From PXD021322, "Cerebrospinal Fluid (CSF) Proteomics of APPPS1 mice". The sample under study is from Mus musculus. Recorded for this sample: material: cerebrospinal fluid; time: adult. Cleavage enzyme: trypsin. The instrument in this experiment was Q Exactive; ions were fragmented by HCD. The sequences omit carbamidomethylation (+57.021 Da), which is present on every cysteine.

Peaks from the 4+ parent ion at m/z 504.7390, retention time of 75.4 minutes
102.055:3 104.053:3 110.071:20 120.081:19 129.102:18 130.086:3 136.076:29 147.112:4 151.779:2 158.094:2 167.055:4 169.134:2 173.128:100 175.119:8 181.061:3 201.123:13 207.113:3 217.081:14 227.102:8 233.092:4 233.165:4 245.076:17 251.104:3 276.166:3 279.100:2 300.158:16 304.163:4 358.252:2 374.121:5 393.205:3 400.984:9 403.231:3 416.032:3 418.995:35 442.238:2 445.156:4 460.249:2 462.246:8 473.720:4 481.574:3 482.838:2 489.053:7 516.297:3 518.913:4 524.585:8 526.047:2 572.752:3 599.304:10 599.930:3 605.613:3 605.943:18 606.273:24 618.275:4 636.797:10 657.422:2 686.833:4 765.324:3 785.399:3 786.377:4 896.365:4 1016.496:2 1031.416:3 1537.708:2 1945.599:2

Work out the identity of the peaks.
175.119  y1
276.166  y2
462.246  y3
599.304  y4
300.158  y4 2+
785.399  y6
393.205  y6 2+
572.752  y9 2+
636.797  y10 2+
481.574  y12 3+
786.377  y13 2+
524.585  y13 3+
605.943  y15 3+
201.123  b2
158.094  y1-NH3
173.128  a2
217.081  int. DE-CO
245.076  int. DE
374.121  int. DEE
445.156  int. DEEA
102.055  imm E
110.071  imm H
606.273  y15 3+ iso1

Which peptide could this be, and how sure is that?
{"SLDEEAVKEDN[Deamidated]SVHWTR": 0.95}